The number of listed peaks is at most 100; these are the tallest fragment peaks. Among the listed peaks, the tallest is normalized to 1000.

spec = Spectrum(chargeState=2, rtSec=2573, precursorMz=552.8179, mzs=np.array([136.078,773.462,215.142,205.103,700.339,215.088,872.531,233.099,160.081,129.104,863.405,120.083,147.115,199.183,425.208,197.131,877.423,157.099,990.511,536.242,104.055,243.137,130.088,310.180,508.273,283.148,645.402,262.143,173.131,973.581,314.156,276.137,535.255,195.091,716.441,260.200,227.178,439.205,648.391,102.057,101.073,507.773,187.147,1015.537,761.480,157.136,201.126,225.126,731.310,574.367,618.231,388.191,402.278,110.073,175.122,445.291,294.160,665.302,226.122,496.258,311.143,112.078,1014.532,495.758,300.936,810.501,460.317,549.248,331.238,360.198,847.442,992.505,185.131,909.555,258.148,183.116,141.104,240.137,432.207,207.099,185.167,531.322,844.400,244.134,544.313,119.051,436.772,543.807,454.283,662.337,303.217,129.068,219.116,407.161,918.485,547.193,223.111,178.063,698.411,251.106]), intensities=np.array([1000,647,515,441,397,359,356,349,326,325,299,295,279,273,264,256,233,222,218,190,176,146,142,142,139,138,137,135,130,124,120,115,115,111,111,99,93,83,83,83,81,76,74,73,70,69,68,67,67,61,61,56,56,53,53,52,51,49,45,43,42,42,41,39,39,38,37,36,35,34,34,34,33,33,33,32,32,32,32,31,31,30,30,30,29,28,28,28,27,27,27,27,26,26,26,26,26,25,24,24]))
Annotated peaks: y(1) +K (147.12), y(2) +L (260.20), y(4) +SL (460.32), y(5) +N (574.37), y(6) +A (645.40), y(7) +A (716.44), y(8) +G (773.46), y(9) +V (872.53), y(9)++ (436.77), y(10) +T (973.58), b(2) +MT (233.10), y(1)-H2O (129.10), y(1)-NH3 (130.09), b(2)-H2O (215.09), b(3)-H2O (314.16), a(2) (205.10), prec-H2O++ (543.81), int. TVG-H2O (240.14), int. TVG (258.15), immonium M (104.06), prec-H2O++ iso1 (544.31)
Potential peptides:
  MTVGAANSLLK, probability 0.99
Mods: none | Formula: C47H85N13O15S | Precursor error: +18.4 ppm | Explained intensity: 32% | Bonds covered: 9 of 10 | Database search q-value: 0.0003
Probable co-eluting peptide: ELYFQYDK (2+), giving b(2) (243.14), y(2) (262.14), y(3) (425.21), y(5) (700.34), b(6) (844.40), y(6) (863.41)

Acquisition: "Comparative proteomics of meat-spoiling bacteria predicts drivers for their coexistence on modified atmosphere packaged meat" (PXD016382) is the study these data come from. Sample conditions: material: bacterial cells; medium: meat simulation medium; time: exponential growth phase. The proteins were cleaved with trypsin. Instrument = Q Exactive HF-X; fragmentation = HCD.